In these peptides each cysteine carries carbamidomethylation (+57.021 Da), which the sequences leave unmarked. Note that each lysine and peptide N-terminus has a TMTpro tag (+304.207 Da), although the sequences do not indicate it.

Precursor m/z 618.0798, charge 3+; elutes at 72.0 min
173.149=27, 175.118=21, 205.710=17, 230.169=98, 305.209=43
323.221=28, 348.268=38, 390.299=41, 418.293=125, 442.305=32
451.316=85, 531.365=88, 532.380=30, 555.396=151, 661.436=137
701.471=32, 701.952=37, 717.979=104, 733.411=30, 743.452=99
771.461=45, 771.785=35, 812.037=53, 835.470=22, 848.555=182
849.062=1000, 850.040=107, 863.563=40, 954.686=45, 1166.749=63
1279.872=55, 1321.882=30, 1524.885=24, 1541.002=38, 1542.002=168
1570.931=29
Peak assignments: 451.316 is y1+ +K | 555.396 is y4++ +ILK | 1321.882 is y6+ +PD | 661.436 is y6++ | 717.979 is y7++ +L | 418.293 is b1+ +I | 743.452 is b4+ +LPD | 701.471 is b7++ +ILK | 390.299 is a1+
Ranking:
  ILPDILKK: fairly confident
Modifications: only the fixed ones
Formula: C69[13C]21H157N13[15N]6O20
Monoisotopic mass: 1851.2379 Da
Measured neutral mass: 1851.218 Da
Order taken from the database: P3-D4, I5-K7

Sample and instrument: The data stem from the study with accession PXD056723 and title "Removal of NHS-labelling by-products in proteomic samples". The study's record names Homo sapiens and Bos taurus. Sample conditions: strain: Expi293; material: cell line tryptic peptides; treatment: Tris quench. Protease used: trypsin. Acquisition: HCD on Orbitrap Ascend.